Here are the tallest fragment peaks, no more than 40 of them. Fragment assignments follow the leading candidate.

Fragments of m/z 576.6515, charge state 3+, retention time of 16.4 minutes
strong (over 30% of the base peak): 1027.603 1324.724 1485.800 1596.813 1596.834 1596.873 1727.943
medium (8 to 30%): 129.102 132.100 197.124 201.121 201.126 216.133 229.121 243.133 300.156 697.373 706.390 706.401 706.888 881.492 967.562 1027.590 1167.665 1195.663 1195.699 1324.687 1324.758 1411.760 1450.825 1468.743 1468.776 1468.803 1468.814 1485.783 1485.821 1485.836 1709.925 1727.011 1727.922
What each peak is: y1 at 132.100; y13^2+ at 706.888; b2 at 229.121; b9 at 1027.590; b11 at 1195.663; b12 at 1324.724; b13 at 1411.760; b13^2+ at 706.390; b14 at 1468.776; b15 at 1596.834; y2-NH3 at 243.133; y3-NH3 at 300.156; b13-H2O^2+ at 697.373; a2 at 201.121; p at 1727.922; internal-SK at 216.133
Candidate sequences:
- DISKSLIRNPAESGQL: 0.99
Share of listed intensity explained: 47%
Bond coverage: 8 of 15
Protein: Proline-rich transmembrane protein 3 (PRRT3, Q5FWE3)
Position in protein: 749-764
Organism: Homo sapiens
Precursor neutral mass: 1726.933 Da
Order taken from the database: D1-I2, K4-N9, P10-A11

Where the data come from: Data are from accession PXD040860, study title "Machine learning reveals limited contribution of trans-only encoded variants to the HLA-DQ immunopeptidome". Sample organism: Homo sapiens. The sample: run type: fraction series; strain: IHW09061; material: HLA-homozygous B lymphoblastoid cells; medium: RPMI with 15% fetal bovine serum and sodium pyruvate; extract: HLA-DQ-bound peptides (SPVL3 antibody affinity eluate); fraction: RP-HPLC fraction 20. The peptides were analyzed without enzymatic digestion. Acquisition was done on TripleTOF 5600.